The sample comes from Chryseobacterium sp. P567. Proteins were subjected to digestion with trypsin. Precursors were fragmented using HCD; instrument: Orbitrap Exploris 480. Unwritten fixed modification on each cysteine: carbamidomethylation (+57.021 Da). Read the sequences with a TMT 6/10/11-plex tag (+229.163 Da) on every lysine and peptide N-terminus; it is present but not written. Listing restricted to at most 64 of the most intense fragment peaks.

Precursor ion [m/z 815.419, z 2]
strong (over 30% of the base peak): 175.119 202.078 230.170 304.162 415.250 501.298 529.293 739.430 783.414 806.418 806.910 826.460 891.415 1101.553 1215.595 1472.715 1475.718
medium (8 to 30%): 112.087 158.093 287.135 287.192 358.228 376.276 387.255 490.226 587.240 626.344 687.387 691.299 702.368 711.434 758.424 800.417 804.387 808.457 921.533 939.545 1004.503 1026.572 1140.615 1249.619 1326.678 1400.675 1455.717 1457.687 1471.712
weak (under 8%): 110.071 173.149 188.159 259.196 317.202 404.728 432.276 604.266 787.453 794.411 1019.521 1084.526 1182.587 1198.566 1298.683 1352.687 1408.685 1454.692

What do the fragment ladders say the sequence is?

Precursor (2+) at m/z 815.419: neutral mass 1628.823 Da.

For the y series, read from the C-terminus and start from water plus a proton (19.018):
y1 175.119: +156.101 = R
y2 304.162: +129.043 = E
y ion 490.226: +186.064 = a gap (could be W, or A + D, or E + G, in either order)
y ion 604.266: +114.040 = N
y ion 691.299: +87.033 = S
y ion 804.387: +113.088 = L/I
y ion 891.415: +87.028 = S
y ion 1004.503: +113.088 = L/I
y ion 1101.553: +97.050 = P
y ion 1215.595: +114.042 = N
The gap from the last y ion to the whole peptide (MH+) is 414.24, which corresponds to a gap (could be A + N, or G + Q, after taking off the terminal +229.16, in either order)

b ions, from the N-terminus, starting at a proton (1.007):
b1 287.192: +286.185 = G with the terminal +229.16
b2 415.250: +128.058 = Q
b3 529.293: +114.043 = N
b4 626.344: +97.051 = P
b5 739.430: +113.086 = L/I
b6 826.460: +87.030 = S
b7 939.545: +113.085 = L/I
b8 1026.572: +87.027 = S
b9 1140.615: +114.043 = N
b ion 1326.678: +186.063 = a gap (could be W, or A + D, or E + G, in either order)
b ion 1455.717: +129.039 = E
Difference between MH+ less water and the last b ion: 156.10 = R

Reading, N- to C-terminus: GQNPLSLSN<186.063>ER (unresolved stretches are given as masses). Read L as L or I.

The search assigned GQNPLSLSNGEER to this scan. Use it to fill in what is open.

186.063 Da is GE, whose residues add up to 186.064.
Peptide mass: 1628.832 Da (calculated).

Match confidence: high
Annotated peaks: Imm-R-NH3 = 112.09, y1-NH3 = 158.09, y1 = 175.12, intact tag = 230.17, a1 = 259.20, y2-NH3 = 287.14, b1 = 287.19, y2 = 304.16, a2 = 387.26, b2 = 415.25, y4 = 490.23, a3 = 501.30, b3 = 529.29, y5-NH3 = 587.24, y5 = 604.27, b4 = 626.34, y6 = 691.30, a5 = 711.43, b5 = 739.43, y7 = 804.39, precursor-H2O²⁺ = 806.42, precursor-NH3²⁺ = 806.91, b6-H2O = 808.46, b6 = 826.46, y8 = 891.42, b7-H2O = 921.53, b7 = 939.55, y9 = 1004.50, b8 = 1026.57, y10-NH3 = 1084.53, y10 = 1101.55, b9 = 1140.62, y11-NH3 = 1198.57, y11 = 1215.60, a11 = 1298.68, b11 = 1326.68, b12 = 1455.72